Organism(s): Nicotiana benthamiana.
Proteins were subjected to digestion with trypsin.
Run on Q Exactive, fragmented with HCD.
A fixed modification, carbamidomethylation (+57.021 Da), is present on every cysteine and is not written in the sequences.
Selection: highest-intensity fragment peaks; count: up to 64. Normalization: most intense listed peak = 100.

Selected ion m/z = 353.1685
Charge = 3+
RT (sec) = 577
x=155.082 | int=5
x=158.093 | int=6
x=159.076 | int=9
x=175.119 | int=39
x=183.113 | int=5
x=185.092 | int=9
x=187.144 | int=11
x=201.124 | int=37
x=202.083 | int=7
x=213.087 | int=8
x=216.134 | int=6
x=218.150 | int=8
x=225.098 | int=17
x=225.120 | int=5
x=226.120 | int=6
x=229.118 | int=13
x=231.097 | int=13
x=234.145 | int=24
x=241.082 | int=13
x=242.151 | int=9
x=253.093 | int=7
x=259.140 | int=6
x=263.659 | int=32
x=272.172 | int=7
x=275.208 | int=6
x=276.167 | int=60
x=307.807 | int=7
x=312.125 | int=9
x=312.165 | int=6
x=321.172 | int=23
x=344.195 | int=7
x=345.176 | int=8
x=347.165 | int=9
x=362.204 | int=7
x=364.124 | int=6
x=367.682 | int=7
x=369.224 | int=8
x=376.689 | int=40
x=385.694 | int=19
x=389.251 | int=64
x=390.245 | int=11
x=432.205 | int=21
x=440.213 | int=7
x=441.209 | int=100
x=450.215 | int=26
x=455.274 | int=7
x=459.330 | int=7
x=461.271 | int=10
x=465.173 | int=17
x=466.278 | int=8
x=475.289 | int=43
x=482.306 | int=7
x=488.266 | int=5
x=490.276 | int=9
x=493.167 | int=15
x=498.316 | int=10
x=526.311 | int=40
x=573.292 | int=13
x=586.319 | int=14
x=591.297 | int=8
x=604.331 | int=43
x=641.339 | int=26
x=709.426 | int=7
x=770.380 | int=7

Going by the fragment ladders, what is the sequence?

The precursor m/z of 353.1685 at charge 3+ translates to a neutral mass of 1056.484 Da.

y ladder, read from the C-terminal end, beginning with water plus a proton (19.018):
y1 175.119: +156.101 = R
y2 276.167: +101.048 = T
y3 389.251: +113.084 = L/I
y4 526.311: +137.060 = H
y5 641.339: +115.028 = D
y6 770.380: +129.041 = E
Last y ion to whole peptide (MH+): 287.11 = tentatively T + W, order unknown

Partial sequence: <287.11>EDHLTR. L = Leu or Ile.

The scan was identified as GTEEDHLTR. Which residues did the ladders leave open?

The gap of 287.11 is GTE, calculated 287.112.
Calculated mass 1056.484 Da; observed 1056.484 Da.

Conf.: almost certain, 99%
Labelled peaks: 175.119 (y1 +R), 276.167 (y2 +T), 389.251 (y3 +L), 526.311 (y4 +H), 263.659 (y4 2+), 641.339 (y5 +D), 321.172 (y5 2+), 770.380 (y6 +E), 385.694 (y6 2+), 450.215 (y7 2+ +E), 159.076 (b2 +GT), 158.093 (y1-NH3), 259.140 (y2-NH3), 312.165 (y5-H2O 2+), 376.689 (y6-H2O 2+), 441.209 (y7-H2O 2+), 347.165 (p-H2O 3+), 213.087 (int(TE-H2O)), 225.098 (int(DH-CO)), 231.097 (int(TE)), 253.093 (int(DH))